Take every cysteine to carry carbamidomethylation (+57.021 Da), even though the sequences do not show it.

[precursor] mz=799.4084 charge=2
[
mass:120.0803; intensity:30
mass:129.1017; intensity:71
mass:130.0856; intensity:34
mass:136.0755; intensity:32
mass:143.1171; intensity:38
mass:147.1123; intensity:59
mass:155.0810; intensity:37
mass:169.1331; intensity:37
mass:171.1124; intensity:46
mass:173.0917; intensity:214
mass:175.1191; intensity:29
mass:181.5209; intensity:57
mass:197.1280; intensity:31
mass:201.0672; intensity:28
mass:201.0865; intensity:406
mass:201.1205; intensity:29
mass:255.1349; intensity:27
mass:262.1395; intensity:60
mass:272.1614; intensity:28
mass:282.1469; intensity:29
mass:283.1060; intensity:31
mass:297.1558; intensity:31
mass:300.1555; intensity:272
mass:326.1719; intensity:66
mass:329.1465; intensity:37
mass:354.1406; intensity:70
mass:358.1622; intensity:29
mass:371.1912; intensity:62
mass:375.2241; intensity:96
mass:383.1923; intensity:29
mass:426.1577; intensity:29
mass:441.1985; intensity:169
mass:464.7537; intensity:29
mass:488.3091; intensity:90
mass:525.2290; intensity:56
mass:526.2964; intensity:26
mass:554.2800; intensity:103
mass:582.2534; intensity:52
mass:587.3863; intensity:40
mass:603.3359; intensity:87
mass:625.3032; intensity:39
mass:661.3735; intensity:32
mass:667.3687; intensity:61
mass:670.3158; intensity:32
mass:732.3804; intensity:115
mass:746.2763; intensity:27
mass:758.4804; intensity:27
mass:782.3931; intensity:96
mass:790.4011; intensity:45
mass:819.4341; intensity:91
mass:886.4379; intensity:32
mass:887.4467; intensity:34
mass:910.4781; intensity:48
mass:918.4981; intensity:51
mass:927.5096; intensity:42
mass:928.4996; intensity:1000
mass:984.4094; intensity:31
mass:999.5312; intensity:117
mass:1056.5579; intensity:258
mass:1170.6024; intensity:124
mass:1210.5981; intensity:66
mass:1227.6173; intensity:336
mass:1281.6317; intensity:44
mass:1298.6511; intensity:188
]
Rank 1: AEVAGNGAPVEDILN(deam)K
Confidence in the match: very strong
Lower-ranked matches: none
Chemical formula: C68H112N18O26; Monoisotopic mass: 1596.7995 Da; Share of listed intensity explained: 80%; Bond coverage: 13 of 15; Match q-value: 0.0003; Organism: Pisum sativum
Annotated peaks: {"y1": 147.1123, "y2": 262.1395, "y3": 375.2241, "y4": 488.3091, "y5": 603.3359, "y6": 732.3804, "y8": 928.4996, "y8++": 464.7537, "y9": 999.5312, "y10": 1056.5579, "y11": 1170.6024, "y12": 1227.6173, "y13": 1298.6511, "b2": 201.0865, "b3": 300.1555, "b4": 371.1912, "b8": 670.3158, "y1-H2O": 129.1017, "y1-NH3": 130.0856, "y12-NH3": 1210.5981, "y13-NH3": 1281.6317, "b3-H2O": 282.1469, "b6-NH3": 525.2290, "b7-NH3": 582.2534, "a2": 173.0917, "a3": 272.1614, "prec-H2O++": 790.4011, "VA-CO internal": 143.1171, "PV-CO internal": 169.1331, "VA internal": 171.1124, "PV internal": 197.1280, "PVE internal": 326.1719, "EDI internal": 358.1622, "PVED internal": 441.1985, "PVEDI internal": 554.2800, "PVEDIL internal": 667.3687}

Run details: Material from Lathyrus oleraceus was analysed. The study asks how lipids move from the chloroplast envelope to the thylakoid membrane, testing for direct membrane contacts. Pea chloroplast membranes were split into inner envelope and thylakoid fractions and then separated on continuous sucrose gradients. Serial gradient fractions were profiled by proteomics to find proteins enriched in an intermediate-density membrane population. Recorded for this sample: material: chloroplast membrane fraction; extract: sucrose gradient membrane fraction, in-gel tryptic digest. Proteolysis was carried out with trypsin. Instrument used: Orbitrap Eclipse.